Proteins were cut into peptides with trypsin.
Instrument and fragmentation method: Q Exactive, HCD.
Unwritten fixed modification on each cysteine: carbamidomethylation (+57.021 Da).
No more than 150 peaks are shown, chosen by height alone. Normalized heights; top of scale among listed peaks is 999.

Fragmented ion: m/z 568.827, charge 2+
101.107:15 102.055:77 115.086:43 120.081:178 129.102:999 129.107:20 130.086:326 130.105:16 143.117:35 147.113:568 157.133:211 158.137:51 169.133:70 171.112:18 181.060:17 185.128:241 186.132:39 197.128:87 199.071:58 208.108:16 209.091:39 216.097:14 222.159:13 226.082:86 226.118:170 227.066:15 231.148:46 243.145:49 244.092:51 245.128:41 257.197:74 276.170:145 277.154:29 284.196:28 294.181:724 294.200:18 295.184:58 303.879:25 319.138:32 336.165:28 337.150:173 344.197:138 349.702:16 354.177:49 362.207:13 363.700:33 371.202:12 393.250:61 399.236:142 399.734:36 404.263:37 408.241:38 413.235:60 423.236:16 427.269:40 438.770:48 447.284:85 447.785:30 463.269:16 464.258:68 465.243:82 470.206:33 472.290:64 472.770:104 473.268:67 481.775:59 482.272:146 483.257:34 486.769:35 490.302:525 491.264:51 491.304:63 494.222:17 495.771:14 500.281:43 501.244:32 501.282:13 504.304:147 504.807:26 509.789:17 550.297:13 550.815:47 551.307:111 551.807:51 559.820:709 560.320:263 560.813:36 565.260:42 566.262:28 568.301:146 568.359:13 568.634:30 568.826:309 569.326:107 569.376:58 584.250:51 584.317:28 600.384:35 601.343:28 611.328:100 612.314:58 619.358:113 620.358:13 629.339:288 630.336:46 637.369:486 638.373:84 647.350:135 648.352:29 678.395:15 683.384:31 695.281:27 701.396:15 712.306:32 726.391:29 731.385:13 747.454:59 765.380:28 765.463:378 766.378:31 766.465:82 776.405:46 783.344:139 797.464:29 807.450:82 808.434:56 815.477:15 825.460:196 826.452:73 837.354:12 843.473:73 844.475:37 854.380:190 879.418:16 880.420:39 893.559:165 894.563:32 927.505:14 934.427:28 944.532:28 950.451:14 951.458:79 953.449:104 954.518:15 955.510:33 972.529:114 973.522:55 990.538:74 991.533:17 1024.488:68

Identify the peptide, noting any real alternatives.
ENKKFPVFK
Estimated confidence: confident

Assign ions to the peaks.
147.113 (y1), 294.181 (y2), 393.250 (y3), 490.302 (y4), 637.369 (y5), 765.463 (y6), 893.559 (y7), 447.284 (y7²⁺), 504.304 (y8²⁺), 244.092 (b2), 500.281 (b4), 647.350 (b5), 843.473 (b7), 990.538 (b8), 495.771 (b8²⁺), 129.102 (y1-H2O), 130.086 (y1-NH3), 276.170 (y2-H2O), 277.154 (y2-NH3), 472.290 (y4-H2O), 438.770 (y7-NH3²⁺), 226.082 (b2-H2O), 227.066 (b2-NH3), 354.177 (b3-H2O), 482.272 (b4-H2O), 483.257 (b4-NH3), 629.339 (b5-H2O), 726.391 (b6-H2O), 363.700 (b6-H2O²⁺), 825.460 (b7-H2O), 826.452 (b7-NH3), 413.235 (b7-H2O²⁺), 972.529 (b8-H2O), 486.769 (b8-H2O²⁺), 102.055 (a1), 216.097 (a2), 619.358 (a5), 815.477 (a7), 559.820 (prec-H2O²⁺), 568.826 (prec²⁺), 169.133 (internal PV-CO), 197.128 (internal PV), 243.145 (internal NK), 245.128 (internal FP), 257.197 (internal KK), 344.197 (internal FPV), 404.263 (internal KKF), 491.264 (internal FPVF), 101.107 (immonium K), 120.081 (immonium F), 130.105 (y1-H2O M+1), 295.184 (y2 M+1), 447.785 (y7²⁺ M+1), 491.304 (y4 M+1), 501.282 (b4 M+1), 504.807 (y8²⁺ M+1), 560.320 (prec-H2O²⁺ M+1), 569.326 (prec²⁺ M+1), 620.358 (a5 M+1), 638.373 (y5 M+1), 648.352 (b5 M+1), 766.465 (y6 M+1), 844.475 (b7 M+1), 894.563 (y7 M+1), 991.533 (b8 M+1)
Apparently also in the isolation window: IAVAAQNCYK, 2+, precursor 569.29. Ions: 185.128 (b2), 284.196 (b3), 470.206 (y3), 584.250 (y4), 712.306 (y5), 783.344 (y6), 854.380 (y7), 953.449 (y8), 1024.488 (y9)